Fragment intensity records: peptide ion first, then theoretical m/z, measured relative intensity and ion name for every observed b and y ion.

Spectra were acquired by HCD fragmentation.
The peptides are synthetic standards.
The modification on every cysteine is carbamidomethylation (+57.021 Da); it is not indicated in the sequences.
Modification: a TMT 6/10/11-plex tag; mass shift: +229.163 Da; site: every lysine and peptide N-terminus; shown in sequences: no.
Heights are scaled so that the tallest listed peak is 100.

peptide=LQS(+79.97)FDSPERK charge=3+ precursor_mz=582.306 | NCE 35
266.692 7 y_2++
343.254 7 b_1
376.276 8 y_1
379.740 5 y_4++
423.256 100 y_5++
471.313 3 b_2
480.769 2 y_6++
554.303 5 y_7++
900.407 2 b_5

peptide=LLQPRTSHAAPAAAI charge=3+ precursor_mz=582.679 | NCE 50
132.102 28 y_1
203.139 13 y_2
343.254 25 b_1
419.279 8 b_5++
456.338 21 b_2
469.803 5 b_6++
513.319 69 b_7++
581.848 100 b_8++
584.397 33 b_3
617.367 41 b_9++
652.885 18 b_10++
701.412 2 b_11++
1025.630 2 b_7

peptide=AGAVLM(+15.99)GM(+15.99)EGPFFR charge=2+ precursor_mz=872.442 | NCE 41
175.119 42 y_1
301.207 33 b_1
322.187 9 y_2
358.229 38 b_2
429.266 100 b_3
469.256 2 y_3
528.334 91 b_4
566.309 13 y_4
623.330 80 y_5
641.418 50 b_5
752.373 15 y_6
788.454 3 b_6
845.475 3 b_7

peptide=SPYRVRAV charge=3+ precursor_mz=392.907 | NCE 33
118.086 11 y_1
189.123 7 y_2
317.202 100 b_1
345.224 30 y_3
367.213 30 b_4++
414.255 4 b_2
416.748 4 b_5++
430.759 19 y_7++
444.293 48 y_4
494.798 4 b_6++
577.318 15 b_3